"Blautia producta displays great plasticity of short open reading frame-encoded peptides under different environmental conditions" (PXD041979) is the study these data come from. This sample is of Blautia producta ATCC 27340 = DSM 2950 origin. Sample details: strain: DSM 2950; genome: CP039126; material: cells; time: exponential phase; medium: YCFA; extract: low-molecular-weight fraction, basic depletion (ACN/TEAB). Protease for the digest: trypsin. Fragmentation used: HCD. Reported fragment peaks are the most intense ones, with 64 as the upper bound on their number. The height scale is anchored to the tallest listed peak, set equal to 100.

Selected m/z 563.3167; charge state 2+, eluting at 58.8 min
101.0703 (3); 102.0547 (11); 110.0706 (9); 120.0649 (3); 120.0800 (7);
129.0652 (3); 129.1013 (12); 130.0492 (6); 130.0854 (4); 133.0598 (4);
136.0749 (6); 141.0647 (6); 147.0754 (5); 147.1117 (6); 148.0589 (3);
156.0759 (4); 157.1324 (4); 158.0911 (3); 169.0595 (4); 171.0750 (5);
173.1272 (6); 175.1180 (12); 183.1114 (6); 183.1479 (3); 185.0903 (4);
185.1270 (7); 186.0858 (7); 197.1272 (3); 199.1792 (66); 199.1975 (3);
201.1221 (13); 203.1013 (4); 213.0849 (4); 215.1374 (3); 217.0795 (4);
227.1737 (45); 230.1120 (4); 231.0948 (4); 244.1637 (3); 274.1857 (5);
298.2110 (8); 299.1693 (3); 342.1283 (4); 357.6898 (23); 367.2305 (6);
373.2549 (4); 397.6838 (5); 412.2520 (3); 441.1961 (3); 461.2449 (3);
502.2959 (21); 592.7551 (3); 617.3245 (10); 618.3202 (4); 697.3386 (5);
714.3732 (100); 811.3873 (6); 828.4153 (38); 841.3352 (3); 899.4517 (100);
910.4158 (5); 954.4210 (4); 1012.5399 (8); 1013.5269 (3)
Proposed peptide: LLANPDEVVR
P(correct): 0.99
Also possible: none
PTMs: none; Formula: C49H84N14O16; Calculated monoisotopic mass: 1124.6190 Da; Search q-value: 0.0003; Source protein: SEC-C domain-containing protein (GXM18_21235, A0ABX6JCP6); Residues: 39-48; Observed mass: 1124.619 Da; Order not shown by the fragments: none
Peaks accounted for:
175.1180 y1 +R
274.1857 y2 +V
373.2549 y3 +V
502.2959 y4 +E
617.3245 y5 +D
714.3732 y6 +P
357.6898 y6++
828.4153 y7 +N
899.4517 y8 +A
1012.5399 y9 +L
227.1737 b2 +LL
298.2110 b3 +A
412.2520 b4 +N
158.0911 y1-NH3
811.3873 y7-NH3
199.1792 a2
157.1324 LA-CO internal
185.0903 PD-CO internal
185.1270 LA internal
186.0858 AN internal
213.0849 PD internal
299.1693 LAN internal
342.1283 PDE internal
441.1961 PDEV internal
102.0547 immonium E